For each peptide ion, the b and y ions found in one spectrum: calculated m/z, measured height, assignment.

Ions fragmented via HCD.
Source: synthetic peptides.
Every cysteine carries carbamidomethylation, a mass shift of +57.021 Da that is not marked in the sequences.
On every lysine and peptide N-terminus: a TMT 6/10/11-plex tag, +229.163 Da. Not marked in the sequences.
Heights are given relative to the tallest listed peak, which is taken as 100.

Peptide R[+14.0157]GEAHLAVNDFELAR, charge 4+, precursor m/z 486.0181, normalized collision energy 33
175.119,7 "y1";246.156,6 "y2";265.487,5 "b5^3+";
303.182,11 "b6^3+";326.861,13 "b7^3+";329.198,2 "b4^2+";
359.240,17 "y3";359.884,3 "b8^3+";397.727,100 "b5^2+";
397.898,3 "b9^3+";436.240,12 "b10^3+";454.269,35 "b6^2+";
488.283,25 "y4";489.788,58 "b7^2+";539.322,7 "b8^2+";
596.343,4 "b9^2+";635.351,15 "y5";653.857,17 "b10^2+";
657.388,2 "b4";750.378,10 "y6";794.447,3 "b5";
864.421,12 "y7";963.489,3 "y8"

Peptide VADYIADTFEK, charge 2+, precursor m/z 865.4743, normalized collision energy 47
329.239,45 "b1";376.276,24 "y1";400.276,19 "b2";
505.318,8 "y2";515.303,100 "b3";652.387,4 "y3";
678.366,19 "b4";753.434,5 "y4";791.450,5 "b5";
862.487,2 "b6";868.461,1 "y5";939.498,2 "y6";
977.514,5 "b7"

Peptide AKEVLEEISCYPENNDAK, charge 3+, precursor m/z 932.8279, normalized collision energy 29
376.276,30 "y1";394.258,6 "b3^2+";443.792,12 "b4^2+";
447.313,36 "y2";500.334,8 "b5^2+";508.764,24 "y7^2+";
562.340,11 "y3";564.855,27 "b6^2+";590.296,8 "y8^2+";
629.376,84 "b7^2+";676.383,18 "y4";685.918,44 "b8^2+";
729.434,33 "b9^2+";787.508,4 "b3";790.426,18 "y5";
809.450,23 "b10^2+";886.576,8 "b4";890.981,16 "b11^2+";
919.468,10 "y6";1016.521,100 "y7";1128.703,10 "b6";
1179.584,18 "y8";1257.745,19 "b7";1339.615,7 "y9";
1370.830,13 "b8";1426.647,16 "y10";1457.862,7 "b9";
1617.892,4 "b10";1780.956,7 "b11"

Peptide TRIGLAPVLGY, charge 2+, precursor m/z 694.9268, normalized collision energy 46
182.081,45 "y1";239.103,27 "y2";331.218,7 "b1";
352.187,2 "y3";385.758,24 "b5^2+";421.276,45 "b6^2+";
469.803,100 "b7^2+";487.319,13 "b2";519.337,13 "b8^2+";
548.308,2 "y5";575.879,1 "b9^2+";600.403,3 "b3";
657.424,24 "b4";770.509,40 "b5";841.546,48 "b6";
938.598,9 "b7";1037.667,9 "b8"

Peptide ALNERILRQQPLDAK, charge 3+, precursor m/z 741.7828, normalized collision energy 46
301.207,69 "b1";376.276,57 "y1";407.243,9 "b5^2+";
414.291,37 "b2";447.313,100 "y2";520.327,4 "b7^2+";
528.334,24 "b3";562.340,26 "y3";598.377,12 "b8^2+";
657.377,24 "b4";662.407,19 "b9^2+";675.424,11 "y4";
705.935,6 "y10^2+";726.436,5 "b10^2+";772.477,31 "y5";
813.478,8 "b5";831.504,8 "b12^2+";889.018,14 "b13^2+"

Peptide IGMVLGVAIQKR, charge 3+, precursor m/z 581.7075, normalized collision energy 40
175.119,66 "y1";266.692,3 "y2^2+";330.721,5 "y3^2+";
343.254,39 "b1";387.263,8 "y4^2+";400.276,28 "b2";
422.782,10 "y5^2+";500.827,15 "y7^2+";531.316,81 "b3";
557.369,21 "y8^2+";606.903,19 "y9^2+";630.385,94 "b4";
660.435,14 "y3";672.423,16 "y10^2+";700.934,72 "y11^2+";
743.469,29 "b5";773.519,15 "y4";785.002,27 "b11^2+";
800.490,100 "b6";844.557,42 "y5";899.559,28 "b7";
943.625,12 "y6";970.596,33 "b8";1000.646,67 "y7";
1083.680,7 "b9";1113.731,51 "y8";1211.738,4 "b10";
1212.799,20 "y9";1343.839,3 "y10";1400.861,14 "y11"

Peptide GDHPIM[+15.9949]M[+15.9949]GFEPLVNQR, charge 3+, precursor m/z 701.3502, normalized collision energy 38
175.119,10 "y1";270.142,12 "b3^2+";287.192,2 "b1";
303.178,3 "y2";318.669,10 "b4^2+";363.716,4 "y6^2+";
375.211,15 "b5^2+";402.219,50 "b2";417.220,12 "y3";
448.729,15 "b6^2+";516.289,9 "y4";522.246,3 "b7^2+";
539.278,100 "b3";550.757,3 "b8^2+";629.373,6 "y5";
636.330,6 "b4";688.812,1 "b10^2+";726.426,57 "y6";
749.414,7 "b5";855.468,10 "y7";1002.537,5 "y8";
1059.558,11 "y9";1206.594,1 "y10"

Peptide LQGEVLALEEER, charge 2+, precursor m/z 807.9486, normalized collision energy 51
175.119,76 "y1";304.162,35 "y2";343.254,44 "b1";
433.204,11 "y3";471.313,28 "b2";528.334,25 "b3";
562.247,3 "y4";657.377,100 "b4";675.331,3 "y5";
746.368,3 "y6";756.445,40 "b5";859.452,1 "y7";
869.529,13 "b6";940.567,4 "b7";958.520,2 "y8"